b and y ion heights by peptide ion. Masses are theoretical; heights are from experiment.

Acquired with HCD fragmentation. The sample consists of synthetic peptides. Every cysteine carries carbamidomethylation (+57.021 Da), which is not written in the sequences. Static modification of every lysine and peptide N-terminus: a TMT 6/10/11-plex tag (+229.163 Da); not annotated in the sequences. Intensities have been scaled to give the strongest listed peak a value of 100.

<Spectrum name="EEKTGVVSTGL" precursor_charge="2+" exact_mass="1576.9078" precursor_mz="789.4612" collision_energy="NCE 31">
<mass_to_charge>132.102 189.123 290.171 359.213 476.271 488.255 502.295 551.829 601.363 644.879 695.403 723.914 733.409 845.513 946.561 1090.667 1102.651 1201.719 1219.710 1288.751</mass_to_charge>
<i>2 5 5 6 2 9 11 63 100 66 52 38 13 3 4 5 10 12 5 3</i>
<annotation>"y1" "y2" "y3" "b1" "y5" "b2" "b5++" "b6++" "b7++" "b8++" "b9++" "b10++" "y8" "b3" "b4" "y9" "b6" "b7" "y10" "b8"</annotation>
</Spectrum>

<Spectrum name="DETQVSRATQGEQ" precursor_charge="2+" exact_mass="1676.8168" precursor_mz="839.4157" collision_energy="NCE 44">
<mass_to_charge>147.076 276.119 333.140 345.197 395.196 461.199 474.240 523.277 562.247 575.287 609.320 673.349 701.860 703.346 766.381 789.385 802.414 876.417 889.446 975.485 1103.544 1204.592 1333.634</mass_to_charge>
<i>53 4 5 100 3 4 51 9 2 40 2 3 3 89 4 3 30 5 12 6 4 7 10</i>
<annotation>"y1" "y2" "y3" "b1" "y7++" "y4" "b2" "b7++" "y5" "b3" "b9++" "b10++" "b11++" "b4" "b12++" "y7" "b5" "y8" "b6" "y9" "y10" "y11" "y12"</annotation>
</Spectrum>

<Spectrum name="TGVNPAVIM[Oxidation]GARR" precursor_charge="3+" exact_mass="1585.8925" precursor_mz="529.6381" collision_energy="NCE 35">
<mass_to_charge>175.119 230.143 303.661 331.220 360.203 388.239 402.257 409.737 459.279 487.308 493.782 600.338 601.351 606.314 628.847 698.403 706.898 719.398 769.441 818.466 868.509 981.593</mass_to_charge>
<i>33 3 1 4 3 8 1 1 10 18 2 2 100 4 2 3 7 3 28 2 18 2</i>
<annotation>"y1" "y4++" "y5++" "y2" "y6++" "b2" "y3" "y7++" "y4" "b3" "y9++" "y11++" "b4" "y5" "y12++" "b5" "b12++" "y6" "b6" "y7" "b7" "b8"</annotation>
</Spectrum>

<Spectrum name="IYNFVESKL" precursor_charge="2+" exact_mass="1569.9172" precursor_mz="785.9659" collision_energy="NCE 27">
<mass_to_charge>343.254 489.360 506.318 576.392 620.361 705.434 720.419 767.429 804.503 866.497 951.571 995.540 1065.614 1082.572 1228.677</mass_to_charge>
<i>100 9 44 43 23 30 87 36 35 27 20 32 21 7 54</i>
<annotation>"b1" "y2" "b2" "y3" "b3" "y4" "b8++" "b4" "y5" "b5" "y6" "b6" "y7" "b7" "y8"</annotation>
</Spectrum>

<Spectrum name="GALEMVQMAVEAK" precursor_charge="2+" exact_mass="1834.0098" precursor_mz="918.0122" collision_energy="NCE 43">
<mass_to_charge>287.192 358.229 376.276 447.313 471.313 576.355 600.355 675.424 731.396 746.461 830.464 877.501 958.523 1005.560 1089.563 1104.628 1160.600 1259.669 1388.712</mass_to_charge>
<i>23 52 28 34 37 20 100 11 68 11 31 8 36 6 13 3 10 3 2</i>
<annotation>"b1" "b2" "y1" "y2" "b3" "y3" "b4" "y4" "b5" "y5" "b6" "y6" "b7" "y7" "b8" "y8" "b9" "b10" "b11"</annotation>
</Spectrum>

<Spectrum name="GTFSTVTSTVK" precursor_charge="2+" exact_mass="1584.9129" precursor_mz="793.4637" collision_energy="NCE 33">
<mass_to_charge>287.192 376.276 388.239 475.344 535.308 576.392 622.340 663.424 723.387 764.472 822.456 863.540 923.504 964.588 1010.536 1051.620 1111.583 1198.688 1210.652 1299.736</mass_to_charge>
<i>17 100 31 29 34 25 29 38 41 68 43 21 22 14 13 25 13 12 12 4</i>
<annotation>"b1" "y1" "b2" "y2" "b3" "y3" "b4" "y4" "b5" "y5" "b6" "y6" "b7" "y7" "b8" "y8" "b9" "y9" "b10" "y10"</annotation>
</Spectrum>

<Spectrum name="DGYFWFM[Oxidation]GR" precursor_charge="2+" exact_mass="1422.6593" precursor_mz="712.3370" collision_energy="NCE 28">
<mass_to_charge>175.119 232.140 345.197 379.176 402.219 526.244 565.282 859.392 898.430 1045.498 1079.477 1192.533 1249.555</mass_to_charge>
<i>26 18 100 3 14 7 34 6 36 20 20 6 3</i>
<annotation>"y1" "y2" "b1" "y3" "b2" "y4" "b3" "y6" "b5" "b6" "y8" "b7" "b8"</annotation>
</Spectrum>

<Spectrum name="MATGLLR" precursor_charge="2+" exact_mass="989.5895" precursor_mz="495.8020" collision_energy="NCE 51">
<mass_to_charge>175.119 288.203 361.211 432.248 458.309 533.295 590.317 630.393 703.401</mass_to_charge>
<i>100 8 45 40 5 49 64 4 4</i>
<annotation>"y1" "y2" "b1" "b2" "y4" "b3" "b4" "y6" "b5"</annotation>
</Spectrum>

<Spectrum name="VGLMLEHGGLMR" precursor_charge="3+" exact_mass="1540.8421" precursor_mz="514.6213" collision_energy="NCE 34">
<mass_to_charge>175.119 306.159 329.239 335.676 386.260 400.198 419.243 456.740 476.265 499.344 505.289 522.260 533.286 533.799 562.310 607.313 618.852 630.385 670.345 684.372 743.469 799.388 872.511 912.472 1043.512</mass_to_charge>
<i>15 2 5 75 9 5 2 5 14 50 16 2 100 6 9 3 6 69 43 2 28 18 38 5 2</i>
<annotation>"y1" "y2" "b1" "y6++" "b2" "y7++" "y3" "y8++" "y4" "b3" "b7++" "y9++" "y5" "b8++" "b9++" "y11++" "b10++" "b4" "y6" "b11++" "b5" "y7" "b6" "y8" "y9"</annotation>
</Spectrum>

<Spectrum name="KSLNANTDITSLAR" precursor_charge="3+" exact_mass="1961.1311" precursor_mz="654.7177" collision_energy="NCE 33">
<mass_to_charge>175.119 246.156 294.218 337.734 359.240 394.276 446.272 451.297 486.816 543.837 547.320 587.428 594.361 651.875 660.404 674.460 708.417 758.940 775.431 787.544 802.456 858.998 876.479 894.517 901.587 972.624 990.521 1061.559 1175.601 1288.686 1375.718</mass_to_charge>
<i>31 3 8 13 3 24 5 37 19 27 14 3 12 100 40 1 14 9 11 1 8 2 10 8 2 1 9 5 7 1 2</i>
<annotation>"y1" "y2" "b1++" "b2++" "y3" "b3++" "y4" "b4++" "b5++" "b6++" "y5" "b1" "b7++" "b8++" "y6" "b2" "b9++" "b10++" "y7" "b3" "b11++" "b12++" "y8" "b13++" "b4" "b5" "y9" "y10" "y11" "y12" "y13"</annotation>
</Spectrum>

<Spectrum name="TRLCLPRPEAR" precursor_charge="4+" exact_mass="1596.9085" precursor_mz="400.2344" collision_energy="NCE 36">
<mass_to_charge>175.119 236.629 242.473 244.163 246.156 300.705 314.680 331.218 363.206 375.199 376.229 380.720 408.580 419.748 437.263 451.594 472.251 475.273 485.789 487.319 499.764 556.306 563.839 628.353 676.887 712.406 725.405 760.434 873.518</mass_to_charge>
<i>52 22 2 21 95 7 3 11 68 24 22 61 4 29 38 23 100 10 8 2 43 24 2 1 2 1 4 3 3</i>
<annotation>"y1" "y4++" "y6+++" "b2++" "y2" "b3++" "y5++" "b1" "y6++" "y3" "b7+++" "b4++" "b8+++" "y7++" "b5++" "b9+++" "y4" "b10+++" "b6++" "b2" "y8++" "y9++" "b7++" "y5" "b9++" "b10++" "y6" "b4" "b5"</annotation>
</Spectrum>

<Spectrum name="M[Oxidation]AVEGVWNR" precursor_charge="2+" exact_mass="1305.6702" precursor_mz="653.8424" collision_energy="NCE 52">
<mass_to_charge>175.119 289.162 377.206 448.243 475.241 547.311 574.310 631.331 676.354 733.375 760.374 859.442 930.479</mass_to_charge>
<i>100 20 10 10 13 4 4 36 3 3 4 2 13</i>
<annotation>"y1" "y2" "b1" "b2" "y3" "b3" "y4" "y5" "b4" "b5" "y6" "y7" "y8"</annotation>
</Spectrum>